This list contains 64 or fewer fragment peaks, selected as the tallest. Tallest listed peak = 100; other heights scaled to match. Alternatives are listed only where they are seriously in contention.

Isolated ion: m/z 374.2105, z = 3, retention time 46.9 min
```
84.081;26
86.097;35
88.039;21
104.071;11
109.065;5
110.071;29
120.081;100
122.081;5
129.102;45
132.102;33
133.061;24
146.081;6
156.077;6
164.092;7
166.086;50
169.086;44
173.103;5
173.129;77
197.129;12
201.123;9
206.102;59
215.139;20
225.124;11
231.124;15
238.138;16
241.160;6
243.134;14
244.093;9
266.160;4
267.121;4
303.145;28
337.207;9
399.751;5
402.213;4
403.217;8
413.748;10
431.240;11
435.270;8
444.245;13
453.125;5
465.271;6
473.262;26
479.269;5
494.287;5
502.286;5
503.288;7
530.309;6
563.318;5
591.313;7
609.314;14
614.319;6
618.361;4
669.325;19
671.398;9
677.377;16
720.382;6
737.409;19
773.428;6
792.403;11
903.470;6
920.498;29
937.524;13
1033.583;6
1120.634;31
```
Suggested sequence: SLKDFVKHF (confidence 99%)
Calculated monoisotopic mass: 1119.6077 Da
Precursor error: +1.8 ppm
Share of listed intensity explained: 47%
Taxon: Homo sapiens
Observed mass: 1119.610 Da
Order taken from the database: none
Peak labels: 84.08 is K-NH3 immonium, 86.10 is L/I immonium, 88.04 is D immonium, 110.07 is H immonium, 120.08 is F immonium, 166.09 is y1, 173.13 is a2, 201.12 is b2, 266.16 is int. KH, 303.15 is y2, 431.24 is y3, 444.25 is b4, 530.31 is y4, 563.32 is a5, 591.31 is b5, 677.38 is y5, 792.40 is y6, 903.47 is y7-NH3, 920.50 is y7, 937.52 is b8-H2O, 1033.58 is y8

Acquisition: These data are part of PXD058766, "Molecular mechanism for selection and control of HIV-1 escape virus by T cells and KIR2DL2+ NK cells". The study covers Homo sapiens and Human immunodeficiency virus 1. HLA class I-peptide complexes immunoprecipitated with W6/32 from infected cells, acid-eluted, RP-HPLC pre-fractionated into odd/even pools; nanoLC C18 60 min gradient, Q Exactive HF-X DDA, HCD. The sample: strain: CD4.221-C*12:02; material: B lymphoblastoid cells; treatment: HIV-1 NL4-3 PolV472A infection; genotype: virus Pol V472A mutant; time: 3 days post infection; extract: HLA class I peptides (W6/32 immunoprecipitation); fraction: odd fraction pool. Keep in mind that nobody digested this sample with a protease before measuring it.